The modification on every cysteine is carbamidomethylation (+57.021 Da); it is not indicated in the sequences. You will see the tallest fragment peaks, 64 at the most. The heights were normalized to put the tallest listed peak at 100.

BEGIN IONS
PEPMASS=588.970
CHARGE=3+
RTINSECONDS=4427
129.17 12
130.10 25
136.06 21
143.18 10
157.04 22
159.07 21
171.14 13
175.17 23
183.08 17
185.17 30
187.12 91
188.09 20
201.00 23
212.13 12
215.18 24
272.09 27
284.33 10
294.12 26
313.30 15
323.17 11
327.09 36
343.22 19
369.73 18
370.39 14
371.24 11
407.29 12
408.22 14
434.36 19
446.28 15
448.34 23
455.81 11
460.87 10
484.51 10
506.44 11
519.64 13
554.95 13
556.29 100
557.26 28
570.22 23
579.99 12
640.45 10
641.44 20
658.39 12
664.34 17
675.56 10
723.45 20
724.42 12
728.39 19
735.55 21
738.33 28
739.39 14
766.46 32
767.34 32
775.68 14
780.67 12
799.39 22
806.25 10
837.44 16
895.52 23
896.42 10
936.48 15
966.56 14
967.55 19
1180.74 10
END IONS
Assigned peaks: 130.10 (y1-NH3); 136.06 (Y immonium); 272.09 (b2); 294.12 (y2); 327.09 (b7++); 407.29 (y3); 448.34 (b9++); 556.29 (b6); 557.26 (b6 13C); 570.22 (y4); 641.44 (y5); 728.39 (y6); 766.46 (b8); 799.39 (y7); 895.52 (b9); 896.42 (b9 13C); 966.56 (b10)
Putative peptide: DRGIGGPIEAASAYLM[Oxidation]K
Conf.: secure
Other contenders: none
Mods: oxidation on M16; Molecular formula: C76H125N21O25S; Matched intensity: 36%; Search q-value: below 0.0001; From protein: Inositol-3-phosphate synthase (ino1, A0R7G6); Location: 326-342; Taxon: Mycolicibacterium smegmatis; Neutral mass: 1763.888 Da

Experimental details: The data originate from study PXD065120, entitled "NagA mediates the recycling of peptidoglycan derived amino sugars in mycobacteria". Biological source: Mycolicibacterium smegmatis. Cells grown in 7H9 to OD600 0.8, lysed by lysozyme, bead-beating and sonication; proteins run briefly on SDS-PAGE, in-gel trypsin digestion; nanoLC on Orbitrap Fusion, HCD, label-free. Recorded for this sample: material: whole cells; medium: Middlebrook 7H9; time: mid-exponential phase (OD600 0.8); genotype: nagA deletion mutant. Proteins were proteolysed with trypsin. Measured on Orbitrap Fusion. The fragment scans are low resolution (about ±0.5 m/z).